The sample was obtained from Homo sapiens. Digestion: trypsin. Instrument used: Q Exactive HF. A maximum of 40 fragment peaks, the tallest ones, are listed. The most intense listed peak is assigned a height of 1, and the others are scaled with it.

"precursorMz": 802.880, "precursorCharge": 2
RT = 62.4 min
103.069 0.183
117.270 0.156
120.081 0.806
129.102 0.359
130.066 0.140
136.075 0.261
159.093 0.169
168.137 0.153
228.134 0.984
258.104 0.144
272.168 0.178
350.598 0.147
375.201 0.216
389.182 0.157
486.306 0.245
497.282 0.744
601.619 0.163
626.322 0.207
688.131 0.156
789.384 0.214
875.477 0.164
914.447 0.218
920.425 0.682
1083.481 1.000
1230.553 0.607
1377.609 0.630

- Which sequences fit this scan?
  INFFYMYEGPAPR
Confidence in the match: 0.99
Runners-up: -

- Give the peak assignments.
  F immonium = 120.081 | Y immonium = 136.075 | b2 = 228.134 | y2 = 272.168 | b3 = 375.201 | y5 = 497.282 | y6 = 626.322 | y7 = 789.384 | y8 = 920.425 | y9 = 1083.481 | y10 = 1230.553 | y11 = 1377.609

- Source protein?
  Ectonucleotide pyrophosphatase/phosphodiesterase family member 3 (ENPP3, O14638), residues 393 to 405.

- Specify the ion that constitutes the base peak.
  m/z 1083.481 is labelled y9, which refers to the last 9 residues (YMYEGPAPR), charge 1+.

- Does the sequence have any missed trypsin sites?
  No missed sites.

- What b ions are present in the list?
  b2 and b3.